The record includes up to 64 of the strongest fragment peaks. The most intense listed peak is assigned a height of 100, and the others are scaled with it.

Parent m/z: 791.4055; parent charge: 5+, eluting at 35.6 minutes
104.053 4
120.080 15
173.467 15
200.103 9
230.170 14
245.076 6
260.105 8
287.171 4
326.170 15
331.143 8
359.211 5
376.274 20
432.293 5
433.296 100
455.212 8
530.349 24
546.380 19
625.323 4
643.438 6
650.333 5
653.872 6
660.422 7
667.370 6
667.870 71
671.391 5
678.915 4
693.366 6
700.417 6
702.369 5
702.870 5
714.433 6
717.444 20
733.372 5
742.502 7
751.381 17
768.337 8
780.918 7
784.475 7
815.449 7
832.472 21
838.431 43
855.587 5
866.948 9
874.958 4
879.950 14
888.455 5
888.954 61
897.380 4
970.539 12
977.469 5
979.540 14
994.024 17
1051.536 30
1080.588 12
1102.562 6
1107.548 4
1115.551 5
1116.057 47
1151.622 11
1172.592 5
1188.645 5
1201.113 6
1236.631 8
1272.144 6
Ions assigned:
- imm M, 104.05
- imm F, 120.08
- internal-QA, 200.10
- intact tag, 230.17
- internal-ED, 245.08
- internal-MQ, 260.11
- internal-PLD, 326.17
- internal-AMQ, 331.14
- b1, 359.21
- y1, 376.27
- y2, 433.30
- internal-PLDE, 455.21
- y3, 546.38
- b4, 650.33
- y4, 660.42
- b8++, 667.87
- y5-NH3, 700.42
- y5, 717.44
- b5-H2O, 733.37
- b5, 751.38
- b10++, 780.92
- y6-NH3, 815.45
- y6, 832.47
- b11++, 838.43
- b12-H2O++, 879.95
- b12++, 888.95
- b7, 977.47
- y7, 979.54
- b14++, 994.02
- b15++, 1051.54
- y8, 1080.59
- b16-NH3++, 1107.55
- b16++, 1116.06
- y9, 1151.62
- b17++, 1172.59
- b18++, 1201.11
- b19++, 1236.63
- b20++, 1272.14
Sequences that fit:
#1 [TMT6plex]-EFGSTPEK[TMT6plex]PEDTPLDELGAAMQATFDGNLGK[TMT6plex] [0.99]
Modified residues: a TMT 6/10/11-plex tag on the N-terminus, a TMT 6/10/11-plex tag on K8 and a TMT 6/10/11-plex tag on K31
Chemical formula: C165[13C]12H277N38[15N]3O58S
Monoisotopic mass: 3952.0020 Da
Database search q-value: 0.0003
Taxon: Chaetomium thermophilum
Stretches of unproven order: F2-S4, P6-E7, P9-E10, P13-L14, M21-Q22

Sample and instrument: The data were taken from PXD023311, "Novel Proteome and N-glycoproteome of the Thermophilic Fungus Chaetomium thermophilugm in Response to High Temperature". Species of origin: Thermochaetoides thermophila. Conditions of this sample: strain: CGMCC 3.17990; material: mycelium; medium: CCM medium; time: 3 days growth; temperature: 30, 50 and 55 °C mixed in one TMT set; fraction: 17. The proteins underwent trypsin digestion. The spectra come from Q Exactive Plus, and fragmentation was by HCD.